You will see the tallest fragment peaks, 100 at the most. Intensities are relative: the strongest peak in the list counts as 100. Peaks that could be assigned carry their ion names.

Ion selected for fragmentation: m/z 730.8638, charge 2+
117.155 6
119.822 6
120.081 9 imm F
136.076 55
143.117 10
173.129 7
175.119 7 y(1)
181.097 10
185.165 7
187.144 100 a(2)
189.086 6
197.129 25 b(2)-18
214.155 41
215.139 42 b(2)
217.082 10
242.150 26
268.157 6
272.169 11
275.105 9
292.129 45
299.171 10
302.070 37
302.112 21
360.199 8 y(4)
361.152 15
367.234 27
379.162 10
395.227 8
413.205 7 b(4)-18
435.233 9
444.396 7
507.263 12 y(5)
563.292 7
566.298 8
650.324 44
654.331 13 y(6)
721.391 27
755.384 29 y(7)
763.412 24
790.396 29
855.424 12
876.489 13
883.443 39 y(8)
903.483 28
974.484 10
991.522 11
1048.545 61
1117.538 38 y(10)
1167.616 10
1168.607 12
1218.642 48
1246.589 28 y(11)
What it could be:
#1 TLESFQTFFGGAR (0.99)
Mods: none
Elemental formula: C67H97N17O20
Theoretical neutral mass: 1459.7096 Da
Precursor mass error: +2.4 ppm
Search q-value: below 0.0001
From protein: Ribosomal RNA small subunit methyltransferase I (rsmI, A0A3S6QMU2)
Position in protein: 182-194
Measured neutral mass: 1459.713 Da
Residues the ladder does not order: T1-L2, S4-F5, G10-A12
Probably co-isolated: QLGIGDLLSQYPR (2+, m/z 730.40): 242.150 [b(2)], 299.171 [b(3)], 435.233 [y(3)], 563.292 [y(4)], 650.324 [y(5)], 763.412 [y(6)], 876.489 [y(7)], 991.522 [y(8)], 1048.545 [y(9)], 1218.642 [y(11)]

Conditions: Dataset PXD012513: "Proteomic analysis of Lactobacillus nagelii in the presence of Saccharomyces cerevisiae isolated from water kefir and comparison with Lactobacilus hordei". Conditions of this sample: organism: Liquorilactobacillus hordei; strain: TMW 1.1822; material: whole culture cells; treatment: none (single culture); time: 10 hour; medium: water kefir medium. Protease: trypsin. Fragmentation was carried out by HCD, with Q Exactive HF as the instrument.